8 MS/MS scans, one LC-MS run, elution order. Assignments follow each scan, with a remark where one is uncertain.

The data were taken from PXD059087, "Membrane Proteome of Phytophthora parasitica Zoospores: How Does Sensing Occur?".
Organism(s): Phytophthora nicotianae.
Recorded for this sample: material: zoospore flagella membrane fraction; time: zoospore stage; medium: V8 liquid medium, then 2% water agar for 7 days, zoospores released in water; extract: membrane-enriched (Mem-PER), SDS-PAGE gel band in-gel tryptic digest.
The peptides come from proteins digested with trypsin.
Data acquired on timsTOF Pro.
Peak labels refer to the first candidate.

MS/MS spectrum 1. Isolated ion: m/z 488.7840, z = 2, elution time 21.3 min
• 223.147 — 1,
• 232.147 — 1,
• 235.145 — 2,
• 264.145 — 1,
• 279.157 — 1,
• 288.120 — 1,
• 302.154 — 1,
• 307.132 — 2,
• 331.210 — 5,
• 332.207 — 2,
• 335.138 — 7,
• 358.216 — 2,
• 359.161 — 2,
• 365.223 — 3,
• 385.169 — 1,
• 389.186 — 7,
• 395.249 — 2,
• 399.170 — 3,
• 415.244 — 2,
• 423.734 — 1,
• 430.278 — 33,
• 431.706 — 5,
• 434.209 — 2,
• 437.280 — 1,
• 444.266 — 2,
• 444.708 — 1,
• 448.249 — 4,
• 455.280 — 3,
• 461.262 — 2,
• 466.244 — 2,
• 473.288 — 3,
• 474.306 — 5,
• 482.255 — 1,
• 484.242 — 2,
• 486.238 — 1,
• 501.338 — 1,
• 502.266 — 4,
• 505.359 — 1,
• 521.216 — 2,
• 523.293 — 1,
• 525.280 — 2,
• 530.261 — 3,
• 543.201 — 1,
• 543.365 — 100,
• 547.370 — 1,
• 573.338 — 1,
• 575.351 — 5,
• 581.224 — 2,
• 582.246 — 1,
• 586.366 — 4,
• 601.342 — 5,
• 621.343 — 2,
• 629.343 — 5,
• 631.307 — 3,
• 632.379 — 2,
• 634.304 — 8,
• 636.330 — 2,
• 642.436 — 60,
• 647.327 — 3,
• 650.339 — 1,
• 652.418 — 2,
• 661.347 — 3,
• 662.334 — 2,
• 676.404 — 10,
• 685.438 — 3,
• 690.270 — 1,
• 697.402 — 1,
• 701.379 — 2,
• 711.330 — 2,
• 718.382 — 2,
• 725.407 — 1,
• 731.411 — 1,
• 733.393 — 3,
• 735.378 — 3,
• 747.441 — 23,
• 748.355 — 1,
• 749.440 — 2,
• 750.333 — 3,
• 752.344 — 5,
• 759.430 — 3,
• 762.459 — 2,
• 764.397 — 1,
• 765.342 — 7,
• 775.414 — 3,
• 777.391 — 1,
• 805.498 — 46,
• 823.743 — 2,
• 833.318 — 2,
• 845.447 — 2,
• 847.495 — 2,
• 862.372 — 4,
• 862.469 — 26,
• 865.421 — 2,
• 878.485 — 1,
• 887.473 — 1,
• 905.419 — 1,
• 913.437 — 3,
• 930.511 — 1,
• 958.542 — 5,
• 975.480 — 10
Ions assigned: 331.210 is y(3) | 430.278 is y(4) | 543.365 is y(5) | 642.436 is y(6) | 805.498 is y(7) | 335.138 is b(3) | 434.209 is b(4) | 530.261 is b(5)-NH3 | 629.343 is b(6)-NH3
Candidate: GNYVLVVGR
Estimated probability: 0.99
Mods: none
Calculated mass: 975.5502 Da
Stretches of unproven order: G1-N2, V7-R9

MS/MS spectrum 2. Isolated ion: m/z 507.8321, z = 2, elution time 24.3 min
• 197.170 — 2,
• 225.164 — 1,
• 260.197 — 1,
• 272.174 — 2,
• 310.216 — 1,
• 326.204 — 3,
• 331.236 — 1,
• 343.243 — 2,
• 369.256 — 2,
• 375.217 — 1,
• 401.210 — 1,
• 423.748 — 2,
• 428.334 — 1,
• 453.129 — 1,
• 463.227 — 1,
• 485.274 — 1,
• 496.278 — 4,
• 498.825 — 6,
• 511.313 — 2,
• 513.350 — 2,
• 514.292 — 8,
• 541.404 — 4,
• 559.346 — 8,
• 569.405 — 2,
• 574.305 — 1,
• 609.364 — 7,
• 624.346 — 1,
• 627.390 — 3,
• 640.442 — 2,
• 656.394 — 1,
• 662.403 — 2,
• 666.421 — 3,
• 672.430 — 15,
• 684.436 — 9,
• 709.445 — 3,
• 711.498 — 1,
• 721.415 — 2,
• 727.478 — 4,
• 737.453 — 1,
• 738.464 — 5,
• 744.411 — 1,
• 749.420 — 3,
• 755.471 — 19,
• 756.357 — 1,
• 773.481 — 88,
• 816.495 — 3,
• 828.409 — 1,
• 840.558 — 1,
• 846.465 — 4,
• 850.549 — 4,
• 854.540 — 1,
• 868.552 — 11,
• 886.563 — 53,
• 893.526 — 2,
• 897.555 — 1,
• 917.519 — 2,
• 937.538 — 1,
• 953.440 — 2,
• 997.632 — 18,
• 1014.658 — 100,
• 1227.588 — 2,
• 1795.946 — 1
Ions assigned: 260.197 is y(2) | 331.236 is y(3) | 559.346 is y(5) | 672.430 is y(6) | 773.481 is y(7) | 886.563 is y(8) | 569.405 is b(5) | 684.436 is b(6) | 755.471 is b(7) | 868.552 is b(8) | 225.164 is b(2)-NH3 | 326.204 is b(3)-NH3 | 666.421 is b(6)-H2O | 737.453 is b(7)-H2O | 850.549 is b(8)-H2O | 727.478 is a(7) | 840.558 is a(8) | 498.825 is prec-H2O 2+ | 1014.658 is prec
Candidate: KLTLIDAIK
Estimated probability: 0.99
Mods: none
Calculated mass: 1013.6485 Da
Stretches of unproven order: none

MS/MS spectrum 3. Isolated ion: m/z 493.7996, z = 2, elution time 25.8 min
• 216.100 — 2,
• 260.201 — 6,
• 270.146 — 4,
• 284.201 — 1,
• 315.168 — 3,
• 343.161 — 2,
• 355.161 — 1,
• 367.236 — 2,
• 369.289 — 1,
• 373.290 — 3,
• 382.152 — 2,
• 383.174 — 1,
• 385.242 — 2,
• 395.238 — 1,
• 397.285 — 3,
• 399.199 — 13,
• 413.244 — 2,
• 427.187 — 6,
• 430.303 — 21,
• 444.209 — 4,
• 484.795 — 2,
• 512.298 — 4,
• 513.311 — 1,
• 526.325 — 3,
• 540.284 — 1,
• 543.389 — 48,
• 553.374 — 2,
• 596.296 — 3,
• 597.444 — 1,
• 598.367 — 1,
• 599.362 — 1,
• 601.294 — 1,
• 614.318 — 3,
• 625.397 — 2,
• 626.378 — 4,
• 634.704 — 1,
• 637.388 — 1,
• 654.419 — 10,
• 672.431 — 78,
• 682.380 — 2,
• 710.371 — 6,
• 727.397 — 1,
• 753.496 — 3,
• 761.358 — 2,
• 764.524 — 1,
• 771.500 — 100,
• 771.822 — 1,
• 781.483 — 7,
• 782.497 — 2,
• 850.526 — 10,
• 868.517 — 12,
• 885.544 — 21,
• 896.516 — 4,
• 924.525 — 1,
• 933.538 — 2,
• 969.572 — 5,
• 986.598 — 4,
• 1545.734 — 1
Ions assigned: 260.201 is y(2) | 430.303 is y(4) | 543.389 is y(5) | 672.431 is y(6) | 771.500 is y(7) | 885.544 is y(8) | 216.100 is b(2) | 315.168 is b(3) | 444.209 is b(4) | 614.318 is b(6) | 727.397 is b(7) | 654.419 is y(6)-H2O | 753.496 is y(7)-H2O | 868.517 is y(8)-NH3 | 427.187 is b(4)-NH3 | 710.371 is b(7)-NH3 | 484.795 is prec-H2O 2+ | 986.598 is prec | 343.161 is int NVE | 397.285 is int IGIL | 413.244 is int EIGI
Candidate: TNVEIGILK
Estimated probability: 0.99
Mods: none
Calculated mass: 985.5808 Da
Stretches of unproven order: L8-K9

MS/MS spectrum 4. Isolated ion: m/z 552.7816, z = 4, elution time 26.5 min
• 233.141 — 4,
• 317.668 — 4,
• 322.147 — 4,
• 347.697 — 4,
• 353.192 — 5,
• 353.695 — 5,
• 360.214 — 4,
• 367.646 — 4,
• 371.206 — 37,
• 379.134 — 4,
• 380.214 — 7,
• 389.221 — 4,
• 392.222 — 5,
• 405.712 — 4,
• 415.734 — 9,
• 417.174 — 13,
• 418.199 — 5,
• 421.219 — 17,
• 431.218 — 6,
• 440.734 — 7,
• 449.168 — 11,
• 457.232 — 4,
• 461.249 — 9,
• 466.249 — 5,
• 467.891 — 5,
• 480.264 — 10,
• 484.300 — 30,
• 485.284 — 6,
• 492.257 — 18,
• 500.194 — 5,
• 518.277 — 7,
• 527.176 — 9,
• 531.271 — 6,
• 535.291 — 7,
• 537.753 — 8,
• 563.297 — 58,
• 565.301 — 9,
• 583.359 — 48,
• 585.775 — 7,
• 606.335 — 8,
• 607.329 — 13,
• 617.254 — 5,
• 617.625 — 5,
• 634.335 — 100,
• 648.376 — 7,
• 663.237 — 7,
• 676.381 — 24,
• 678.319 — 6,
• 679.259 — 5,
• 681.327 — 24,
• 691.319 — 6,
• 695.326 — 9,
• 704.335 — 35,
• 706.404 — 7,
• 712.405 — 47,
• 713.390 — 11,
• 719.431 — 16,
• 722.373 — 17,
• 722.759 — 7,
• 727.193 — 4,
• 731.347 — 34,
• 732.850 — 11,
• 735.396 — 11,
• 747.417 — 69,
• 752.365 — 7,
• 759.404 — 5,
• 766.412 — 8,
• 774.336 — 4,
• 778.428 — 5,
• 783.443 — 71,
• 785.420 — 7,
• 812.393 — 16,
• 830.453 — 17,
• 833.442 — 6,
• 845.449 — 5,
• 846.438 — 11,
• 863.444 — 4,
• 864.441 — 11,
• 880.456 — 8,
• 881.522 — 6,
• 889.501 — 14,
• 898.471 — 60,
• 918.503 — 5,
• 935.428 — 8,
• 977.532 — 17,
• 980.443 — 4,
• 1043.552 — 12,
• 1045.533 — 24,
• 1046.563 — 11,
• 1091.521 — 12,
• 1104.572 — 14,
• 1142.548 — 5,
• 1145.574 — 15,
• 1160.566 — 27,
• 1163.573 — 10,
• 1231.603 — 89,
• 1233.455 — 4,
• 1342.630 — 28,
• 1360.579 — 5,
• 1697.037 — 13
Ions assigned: 371.206 is y(3) | 484.300 is y(4) | 583.359 is y(5) | 712.405 is y(6) | 783.443 is y(7) | 392.222 is y(7) 2+ | 898.471 is y(8) | 1045.533 is y(9) | 1160.566 is y(10) | 1231.603 is y(11) | 731.347 is y(13) 2+ | 492.257 is b(5) | 563.297 is b(6) | 634.335 is b(7) | 317.668 is b(7) 2+ | 747.417 is b(8) | 1163.573 is b(12) | 353.192 is y(3)-H2O | 347.697 is y(6)-H2O 2+ | 766.412 is y(7)-NH3 | 880.456 is y(8)-H2O | 440.734 is y(8)-H2O 2+ | 1142.548 is y(10)-H2O | 1342.630 is y(12)-H2O | 830.453 is b(9)-H2O | 415.734 is b(9)-H2O 2+ | 1145.574 is b(12)-H2O | 704.335 is b(14)-H2O 2+ | 606.335 is a(7) | 421.219 is int PSHV | 449.168 is int ADFD
Candidate: APSHVAALTEADFDAEVIHSK
Estimated probability: 0.99
Mods: none
Calculated mass: 2207.0859 Da
Stretches of unproven order: A1-V5, T9-E10, H19-K21

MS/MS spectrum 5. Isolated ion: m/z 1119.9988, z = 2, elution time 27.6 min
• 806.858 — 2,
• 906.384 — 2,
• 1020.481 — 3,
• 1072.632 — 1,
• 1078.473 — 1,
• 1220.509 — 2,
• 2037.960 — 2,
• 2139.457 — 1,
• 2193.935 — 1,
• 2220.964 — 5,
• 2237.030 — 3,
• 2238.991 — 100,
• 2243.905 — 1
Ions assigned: 906.384 is y(9) | 1220.509 is b(12) | 2238.991 is prec
Candidate: VTGDNGESEMSILQDSTGADGR
Estimated probability: 0.60

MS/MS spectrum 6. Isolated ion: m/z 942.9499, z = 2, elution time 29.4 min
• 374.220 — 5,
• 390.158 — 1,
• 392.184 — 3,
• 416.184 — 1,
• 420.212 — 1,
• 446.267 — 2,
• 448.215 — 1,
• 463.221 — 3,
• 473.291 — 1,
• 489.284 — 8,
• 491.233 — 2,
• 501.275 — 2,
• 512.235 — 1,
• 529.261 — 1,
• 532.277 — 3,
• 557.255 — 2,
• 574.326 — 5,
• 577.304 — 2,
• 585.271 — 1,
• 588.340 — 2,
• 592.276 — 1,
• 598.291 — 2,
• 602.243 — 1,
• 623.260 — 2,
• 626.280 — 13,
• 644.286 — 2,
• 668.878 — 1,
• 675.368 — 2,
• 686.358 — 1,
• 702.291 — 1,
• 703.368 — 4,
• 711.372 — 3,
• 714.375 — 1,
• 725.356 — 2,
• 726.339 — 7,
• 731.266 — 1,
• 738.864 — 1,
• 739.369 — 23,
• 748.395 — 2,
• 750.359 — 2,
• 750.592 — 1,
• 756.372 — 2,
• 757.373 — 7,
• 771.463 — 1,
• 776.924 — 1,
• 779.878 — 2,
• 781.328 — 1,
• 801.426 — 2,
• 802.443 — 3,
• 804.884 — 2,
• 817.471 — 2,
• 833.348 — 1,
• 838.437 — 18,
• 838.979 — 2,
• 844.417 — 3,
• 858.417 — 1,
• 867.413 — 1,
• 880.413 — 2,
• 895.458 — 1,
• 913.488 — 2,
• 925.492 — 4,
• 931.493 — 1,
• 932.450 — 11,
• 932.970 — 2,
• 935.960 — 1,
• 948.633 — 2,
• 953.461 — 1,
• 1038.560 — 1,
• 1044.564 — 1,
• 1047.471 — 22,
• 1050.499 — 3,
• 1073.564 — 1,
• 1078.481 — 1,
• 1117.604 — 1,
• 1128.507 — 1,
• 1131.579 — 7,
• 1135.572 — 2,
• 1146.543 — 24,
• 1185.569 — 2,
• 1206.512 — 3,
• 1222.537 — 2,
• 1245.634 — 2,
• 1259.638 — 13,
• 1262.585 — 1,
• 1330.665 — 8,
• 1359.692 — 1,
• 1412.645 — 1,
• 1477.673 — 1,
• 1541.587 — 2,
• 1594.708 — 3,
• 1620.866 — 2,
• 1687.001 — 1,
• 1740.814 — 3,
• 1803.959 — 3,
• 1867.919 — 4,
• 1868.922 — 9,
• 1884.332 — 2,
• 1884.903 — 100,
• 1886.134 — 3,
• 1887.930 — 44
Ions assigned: 374.220 is y(3) | 473.291 is y(4) | 574.326 is y(5) | 703.368 is y(6) | 932.450 is y(8) | 1047.471 is y(9) | 1146.543 is y(10) | 1259.638 is y(11) | 1330.665 is y(12) | 804.884 is y(14) 2+ | 392.184 is b(3) | 626.280 is b(5) | 739.369 is b(6) | 838.437 is b(7) | 953.461 is b(8) | 1412.645 is b(12) | 686.358 is y(6)-NH3 | 1128.507 is y(10)-H2O | 738.864 is y(13)-NH3 2+ | 598.291 is a(5) | 711.372 is a(6) | 1884.903 is prec | 463.221 is int LDYA
Candidate: YLDYALVDDNETVQAR
Estimated probability: 0.99
Mods: none
Calculated mass: 1883.8901 Da
Stretches of unproven order: Y1-L2, D9-N10, Q14-R16

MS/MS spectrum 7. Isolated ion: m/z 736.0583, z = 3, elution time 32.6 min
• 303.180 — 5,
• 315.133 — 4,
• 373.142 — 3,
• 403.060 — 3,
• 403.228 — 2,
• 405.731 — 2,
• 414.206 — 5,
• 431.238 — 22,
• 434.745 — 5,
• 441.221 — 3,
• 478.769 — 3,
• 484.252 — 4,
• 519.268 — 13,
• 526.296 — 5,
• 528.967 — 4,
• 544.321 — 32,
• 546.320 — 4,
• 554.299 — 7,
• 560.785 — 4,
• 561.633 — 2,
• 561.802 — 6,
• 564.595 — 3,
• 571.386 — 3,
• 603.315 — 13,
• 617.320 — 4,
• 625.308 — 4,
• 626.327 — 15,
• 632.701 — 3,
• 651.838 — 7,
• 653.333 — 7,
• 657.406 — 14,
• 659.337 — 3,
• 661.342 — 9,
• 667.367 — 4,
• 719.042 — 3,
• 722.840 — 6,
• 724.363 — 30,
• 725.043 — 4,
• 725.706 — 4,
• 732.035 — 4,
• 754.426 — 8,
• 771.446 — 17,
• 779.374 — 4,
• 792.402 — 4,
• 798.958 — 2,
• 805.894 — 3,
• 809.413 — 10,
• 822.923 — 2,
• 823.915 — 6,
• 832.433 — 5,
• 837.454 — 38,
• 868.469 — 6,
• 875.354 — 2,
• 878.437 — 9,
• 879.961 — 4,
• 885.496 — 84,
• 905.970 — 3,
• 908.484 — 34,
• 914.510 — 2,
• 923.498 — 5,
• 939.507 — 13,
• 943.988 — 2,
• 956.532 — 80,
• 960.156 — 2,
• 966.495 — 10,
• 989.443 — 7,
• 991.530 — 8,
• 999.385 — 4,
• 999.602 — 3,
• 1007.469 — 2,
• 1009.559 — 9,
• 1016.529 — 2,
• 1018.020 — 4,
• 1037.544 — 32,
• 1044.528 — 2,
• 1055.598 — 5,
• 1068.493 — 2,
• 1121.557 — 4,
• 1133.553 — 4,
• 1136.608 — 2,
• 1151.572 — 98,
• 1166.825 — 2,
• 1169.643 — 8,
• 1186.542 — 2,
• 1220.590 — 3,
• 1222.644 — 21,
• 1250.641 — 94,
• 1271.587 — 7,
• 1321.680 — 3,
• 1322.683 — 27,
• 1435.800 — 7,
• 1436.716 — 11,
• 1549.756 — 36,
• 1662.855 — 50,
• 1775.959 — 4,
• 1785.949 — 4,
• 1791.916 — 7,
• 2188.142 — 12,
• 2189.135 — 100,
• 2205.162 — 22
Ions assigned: 303.180 is y(2) | 431.238 is y(3) | 544.321 is y(4) | 657.406 is y(5) | 771.446 is y(6) | 885.496 is y(7) | 956.532 is y(8) | 478.769 is y(8) 2+ | 1055.598 is y(9) | 1169.643 is y(10) | 653.333 is b(6) | 724.363 is b(7) | 837.454 is b(8) | 908.484 is b(9) | 519.268 is b(10) 2+ | 1151.572 is b(11) | 1250.641 is b(12) | 1321.680 is b(13) | 661.342 is b(13) 2+ | 1549.756 is b(15) | 1662.855 is b(16) | 1016.529 is b(19) 2+ | 414.206 is y(3)-NH3 | 754.426 is y(6)-NH3 | 868.469 is y(7)-NH3 | 939.507 is y(8)-NH3 | 1133.553 is b(11)-H2O | 822.923 is b(16)-H2O 2+ | 879.961 is b(17)-NH3 2+ | 943.988 is b(18)-NH3 2+ | 1222.644 is a(12) | 315.133 is int AEN
Candidate: TLAHTEAIAENVANNLLQQR
Estimated probability: 0.99
Mods: none
Calculated mass: 2205.1502 Da
Stretches of unproven order: T1-E6

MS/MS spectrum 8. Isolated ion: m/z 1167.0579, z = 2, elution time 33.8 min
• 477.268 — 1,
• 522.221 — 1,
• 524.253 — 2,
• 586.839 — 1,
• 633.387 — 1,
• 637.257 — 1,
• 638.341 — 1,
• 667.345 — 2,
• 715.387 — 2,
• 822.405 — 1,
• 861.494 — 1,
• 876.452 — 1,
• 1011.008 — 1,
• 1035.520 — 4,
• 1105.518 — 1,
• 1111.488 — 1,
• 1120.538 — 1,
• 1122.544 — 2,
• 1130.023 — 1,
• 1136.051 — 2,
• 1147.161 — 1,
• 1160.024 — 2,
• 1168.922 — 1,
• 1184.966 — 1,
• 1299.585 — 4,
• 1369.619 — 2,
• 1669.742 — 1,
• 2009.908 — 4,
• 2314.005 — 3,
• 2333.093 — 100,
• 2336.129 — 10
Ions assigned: 1369.619 is y(12) | 1035.520 is b(10) | 1122.544 is b(11) | 1130.023 is y(20)-NH3 2+ | 2333.093 is prec
Candidate: GM(ox)YALIDLAASC(cam)TNC(cam)SVTIEK
Estimated probability: 0.60